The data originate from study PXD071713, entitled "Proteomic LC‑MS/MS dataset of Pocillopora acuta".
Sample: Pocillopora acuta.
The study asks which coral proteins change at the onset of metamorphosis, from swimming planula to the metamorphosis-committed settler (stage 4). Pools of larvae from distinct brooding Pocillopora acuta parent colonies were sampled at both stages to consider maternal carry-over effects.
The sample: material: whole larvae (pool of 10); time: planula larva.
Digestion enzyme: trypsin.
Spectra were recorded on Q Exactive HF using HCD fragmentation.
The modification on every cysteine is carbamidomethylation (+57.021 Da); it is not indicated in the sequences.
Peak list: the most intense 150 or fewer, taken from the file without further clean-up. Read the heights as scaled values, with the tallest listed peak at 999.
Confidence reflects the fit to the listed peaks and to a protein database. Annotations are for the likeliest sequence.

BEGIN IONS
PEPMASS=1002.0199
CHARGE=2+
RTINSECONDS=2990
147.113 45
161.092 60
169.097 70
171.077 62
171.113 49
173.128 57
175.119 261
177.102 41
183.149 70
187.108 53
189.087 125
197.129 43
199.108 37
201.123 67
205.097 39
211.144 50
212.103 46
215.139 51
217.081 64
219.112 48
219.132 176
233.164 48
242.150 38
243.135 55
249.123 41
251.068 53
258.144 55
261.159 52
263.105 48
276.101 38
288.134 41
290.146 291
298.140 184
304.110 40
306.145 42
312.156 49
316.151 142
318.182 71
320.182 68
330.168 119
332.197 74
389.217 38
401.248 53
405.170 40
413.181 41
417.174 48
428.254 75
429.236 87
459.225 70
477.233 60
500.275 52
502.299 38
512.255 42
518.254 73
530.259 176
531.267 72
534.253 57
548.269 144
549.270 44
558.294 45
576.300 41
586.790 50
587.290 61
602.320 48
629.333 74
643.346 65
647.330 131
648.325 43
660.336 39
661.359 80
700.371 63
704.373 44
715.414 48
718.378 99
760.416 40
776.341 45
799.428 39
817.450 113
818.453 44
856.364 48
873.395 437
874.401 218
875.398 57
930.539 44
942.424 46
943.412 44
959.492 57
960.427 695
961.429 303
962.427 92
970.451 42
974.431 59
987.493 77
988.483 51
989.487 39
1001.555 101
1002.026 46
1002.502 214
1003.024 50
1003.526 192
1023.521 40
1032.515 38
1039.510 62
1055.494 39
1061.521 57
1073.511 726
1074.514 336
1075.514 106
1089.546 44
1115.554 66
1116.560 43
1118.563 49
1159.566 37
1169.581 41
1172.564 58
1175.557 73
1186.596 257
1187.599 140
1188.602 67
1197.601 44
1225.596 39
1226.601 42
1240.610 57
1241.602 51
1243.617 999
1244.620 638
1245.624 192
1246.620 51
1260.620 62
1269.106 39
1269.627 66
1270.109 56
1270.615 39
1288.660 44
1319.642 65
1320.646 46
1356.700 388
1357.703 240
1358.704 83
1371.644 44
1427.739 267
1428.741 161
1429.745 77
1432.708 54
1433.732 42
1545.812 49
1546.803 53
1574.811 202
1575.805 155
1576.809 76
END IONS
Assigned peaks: 169.097 b_2-H2O+, 171.113 LG internal, 173.128 LS-CO internal, 175.119 y_1+, 187.108 b_2+, 189.087 SE-CO internal, 201.123 LS internal, 215.139 EI-CO internal, 217.081 SE internal, 219.112 FA internal, 233.164 IF-CO internal, 242.150 ALG internal, 243.135 EI internal, 261.159 IF internal, 290.146 y_2+, 298.140 b_3-H2O+, 312.156 SEI-H2O internal, 316.151 b_3+, 330.168 SEI internal, 332.197 IFA internal, 389.217 FALG internal, 405.170 y_3+, 429.236 b_4+, 477.233 SEIF internal, 518.254 y_4+, 558.294 b_5-H2O+, 576.300 b_5+, 629.333 b_6-H2O+, 760.416 b_7+, 776.341 y_6+, 799.428 b_8-H2O+, 817.450 b_8+, 818.453 b_8+ isotope, 856.364 y_7-NH3+, 873.395 y_7+, 874.401 y_7+ isotope, 875.398 y_7+ 2nd isotope, 930.539 b_9+, 942.424 y_8-H2O+, 960.427 y_8+, 961.429 y_8+ isotope, 962.427 y_8+ 2nd isotope, 1002.026 p++, 1055.494 y_9-H2O+, 1073.511 y_9+, 1074.514 y_9+ isotope, 1075.514 y_9+ 2nd isotope, 1169.581 y_10-NH3+, 1186.596 y_10+, 1187.599 y_10+ isotope, 1188.602 y_10+ 2nd isotope, 1225.596 y_11-H2O+, 1226.601 y_11-NH3+, 1243.617 y_11+, 1244.620 y_11+ isotope, 1245.624 y_11+ 2nd isotope, 1246.620 y_11+ 3rd isotope, 1356.700 y_12+, 1357.703 y_12+ isotope, 1358.704 y_12+ 2nd isotope, 1427.739 y_13+, 1428.741 y_13+ isotope, 1429.745 y_13+ 2nd isotope, 1574.811 y_14+, 1575.805 y_14+ isotope, 1576.809 y_14+ 2nd isotope
Interpretation: VSEIFALGILSPEELDDR
Match probability: 99%
Mods: none | Elemental formula: C89H143N21O31 | Precursor error: -0.3 ppm | Intensity explained: 66% | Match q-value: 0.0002 | Precursor neutral mass: 2002.025 Da | Order not shown by the fragments: V1-S2